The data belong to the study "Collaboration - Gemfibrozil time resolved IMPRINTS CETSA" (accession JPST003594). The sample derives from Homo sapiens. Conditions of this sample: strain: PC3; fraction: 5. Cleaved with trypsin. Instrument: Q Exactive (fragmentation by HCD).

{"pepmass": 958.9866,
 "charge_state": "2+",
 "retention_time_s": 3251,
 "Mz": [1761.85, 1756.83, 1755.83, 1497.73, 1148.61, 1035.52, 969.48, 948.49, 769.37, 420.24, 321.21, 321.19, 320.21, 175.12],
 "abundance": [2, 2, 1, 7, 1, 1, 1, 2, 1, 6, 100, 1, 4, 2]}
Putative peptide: [+304.2071]-N[+0.9840]GYELSPTAAANFTR
Reliability: probable, 90%
Modifications: a TMTpro tag on the N-terminus and deamidation on N1 | Monoisotopic mass: 1915.9600 Da | Error: -0.7 ppm | Cleavages seen: 5 of 14 | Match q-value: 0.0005 | From protein: Proteasome subunit beta type-2 (PSMB2, P49721)
Ion assignments:
175.12,y1
420.24,b1
769.37,b4
948.49,y9
969.48,b6
1035.52,y10
1148.61,y11
1497.73,y14